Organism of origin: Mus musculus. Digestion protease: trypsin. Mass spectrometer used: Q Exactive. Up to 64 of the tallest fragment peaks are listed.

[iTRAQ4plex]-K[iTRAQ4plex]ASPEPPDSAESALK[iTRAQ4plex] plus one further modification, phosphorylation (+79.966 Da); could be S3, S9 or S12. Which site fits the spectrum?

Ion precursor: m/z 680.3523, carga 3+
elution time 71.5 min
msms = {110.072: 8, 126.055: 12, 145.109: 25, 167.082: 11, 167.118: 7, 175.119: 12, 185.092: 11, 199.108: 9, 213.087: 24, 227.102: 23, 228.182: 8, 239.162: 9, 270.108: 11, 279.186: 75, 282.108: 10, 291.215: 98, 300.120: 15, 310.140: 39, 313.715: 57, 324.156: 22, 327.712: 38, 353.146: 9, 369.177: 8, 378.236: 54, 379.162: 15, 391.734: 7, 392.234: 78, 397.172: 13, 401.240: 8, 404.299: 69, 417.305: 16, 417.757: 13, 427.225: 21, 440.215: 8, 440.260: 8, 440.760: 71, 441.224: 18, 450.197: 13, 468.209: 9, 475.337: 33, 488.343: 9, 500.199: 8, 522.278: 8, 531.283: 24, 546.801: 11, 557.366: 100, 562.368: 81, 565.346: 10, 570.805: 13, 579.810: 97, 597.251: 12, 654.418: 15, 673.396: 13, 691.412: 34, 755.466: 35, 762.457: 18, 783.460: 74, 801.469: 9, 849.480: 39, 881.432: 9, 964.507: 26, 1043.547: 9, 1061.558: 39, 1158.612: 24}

The observation of y_10²⁺ at 579.810, y_7 at 849.480 and y_9 at 1061.558 is consistent with S3 and inconsistent with S9. Checked against y_4 at 562.368, y_10²⁺ at 579.810 and y_7 at 849.480: S3 fits, no fit for S12. S3 carries the modification: [iTRAQ4plex]-K[iTRAQ4plex]AS[Phospho]PEPPDSAESALK[iTRAQ4plex].

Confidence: very strong, 99%
Fragment matches: 145.11 [cleaved tag], 185.09 [int. PD-CO], 199.11 [int. PE-CO], 213.09 [int. PD], 227.10 [int. PE], 279.19 [b_3-H3PO4²⁺], 282.11 [int. PDS-H2O], 291.22 [y_1], 300.12 [int. PDS], 310.14 [int. PPD], 324.16 [int. PEP], 327.71 [b_4-H3PO4²⁺], 392.23 [b_5-H3PO4²⁺], 397.17 [int. PPDS], 404.30 [y_2], 417.31 [b_1], 440.76 [b_6-H3PO4²⁺], 441.22 [b_5²⁺], 468.21 [int. PPDSA], 475.34 [y_3], 488.34 [b_2], 500.20 [int. PDSAE], 522.28 [y_9-H2O²⁺], 531.28 [y_9²⁺], 546.80 [b_8-H3PO4²⁺], 557.37 [b_3-H3PO4], 562.37 [y_4], 570.81 [y_10-H2O²⁺], 579.81 [y_10²⁺], 597.25 [int. PPDSAE], 654.42 [b_4-H3PO4], 673.40 [y_5-H2O], 691.41 [y_5], 783.46 [b_5-H3PO4], 849.48 [y_7], 881.43 [b_5], 964.51 [y_8], 1043.55 [y_9-H2O], 1061.56 [y_9], 1158.61 [y_10]